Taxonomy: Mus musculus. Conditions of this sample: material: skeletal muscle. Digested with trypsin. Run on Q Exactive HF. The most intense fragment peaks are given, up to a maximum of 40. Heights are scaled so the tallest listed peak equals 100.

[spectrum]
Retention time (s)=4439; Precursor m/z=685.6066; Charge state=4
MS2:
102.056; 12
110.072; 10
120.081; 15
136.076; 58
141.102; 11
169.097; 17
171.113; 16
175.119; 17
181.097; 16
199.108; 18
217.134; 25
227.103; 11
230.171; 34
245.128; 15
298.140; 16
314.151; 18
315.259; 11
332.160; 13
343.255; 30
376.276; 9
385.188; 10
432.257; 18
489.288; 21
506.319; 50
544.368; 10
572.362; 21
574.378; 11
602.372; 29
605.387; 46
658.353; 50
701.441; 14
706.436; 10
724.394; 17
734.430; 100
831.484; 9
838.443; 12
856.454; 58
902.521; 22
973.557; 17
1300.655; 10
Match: (+229.16)-LYVEPAAPFSAPTYM(+15.99)PTPEAVSR (0.99)
Mods: a TMT 6/10/11-plex tag on the N-terminus and oxidation on M15
Bond coverage: 11 of 22
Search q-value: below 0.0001
From protein: Titin (Ttn, A2ASS6)
Precursor neutral mass: 2738.397 Da
Labelled peaks: [(102.056, "E immonium"), (120.081, "F immonium"), (136.076, "Y immonium"), (141.102, "internal PA-CO"), (169.097, "internal PA"), (171.113, "internal AV"), (175.119, "y(1)"), (181.097, "internal PT-H2O"), (199.108, "internal PT"), (227.103, "internal EP"), (230.171, "tag ion"), (245.128, "y(2)-NH3"), (298.140, "internal EPA"), (314.151, "internal PFS-H2O"), (315.259, "a(1)"), (332.160, "internal PFS"), (343.255, "b(1)"), (432.257, "y(4)"), (506.319, "b(2)"), (605.387, "b(3)"), (658.353, "y(6)"), (706.436, "a(4)"), (734.430, "b(4)"), (831.484, "b(5)"), (838.443, "y(8)-H2O"), (856.454, "y(8)"), (902.521, "b(6)"), (973.557, "b(7)"), (1300.655, "y(12)-CH4SO")]
Probable second peptide in the scan: (+229.16)-TTGIVLDSGDGVTHNVPIYEGYALPHAIMR (5+, m/z 685.96): b(3) 489.288, b(4) 602.372, b(5) 701.441, y(6) 724.394